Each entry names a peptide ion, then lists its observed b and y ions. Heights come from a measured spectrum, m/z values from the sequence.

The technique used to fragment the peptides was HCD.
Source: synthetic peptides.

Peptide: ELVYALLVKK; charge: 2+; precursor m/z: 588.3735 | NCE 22
1029.634: 19 "b9+", 933.613: 513 "y8+", 901.539: 72 "b8+", 834.545: 834 "y7+"
802.471: 65 "b7+", 689.387: 65 "b6+", 671.481: 385 "y6+", 600.444: 247 "y5+"
576.303: 59 "b5+", 523.852: 225 "y9++", 505.266: 54 "b4+", 487.360: 145 "y4+"
467.310: 620 "y8++", 417.776: 149 "y7++", 374.276: 119 "y3+", 342.202: 458 "b3+"
275.208: 182 "y2+", 243.134: 999 "b2+"

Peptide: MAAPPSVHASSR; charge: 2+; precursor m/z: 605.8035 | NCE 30
1079.559: 21 "y11+", 1008.522: 35 "y10+", 937.485: 183 "y9+", 840.432: 230 "y8+"
743.379: 34 "y7+", 656.347: 13 "y6+", 654.328: 4 "b7+", 557.279: 52 "y5+"
540.283: 11 "y11++", 504.765: 93 "y10++", 469.246: 999 "y9++", 420.720: 120 "y8++"
420.220: 21 "y4+", 372.193: 5 "y7++", 371.175: 9 "b4+", 349.183: 11 "y3+"
274.122: 75 "b3+", 203.085: 95 "b2+", 175.119: 14 "y1+"

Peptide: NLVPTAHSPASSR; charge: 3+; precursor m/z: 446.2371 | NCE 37
1010.501: 44 "y10+", 913.449: 192 "y9+", 812.401: 279 "y8+", 741.364: 360 "y7+"
604.305: 924 "y6+", 555.289: 22 "y11++", 517.273: 999 "y5+", 505.754: 189 "y10++"
457.228: 112 "y9++", 420.220: 100 "y4+", 406.704: 87 "y8++", 371.186: 186 "y7++"
349.183: 67 "y3+", 327.203: 171 "b3+", 262.151: 41 "y2+", 259.140: 57 "y5++"
228.134: 367 "b2+", 175.119: 123 "y1+"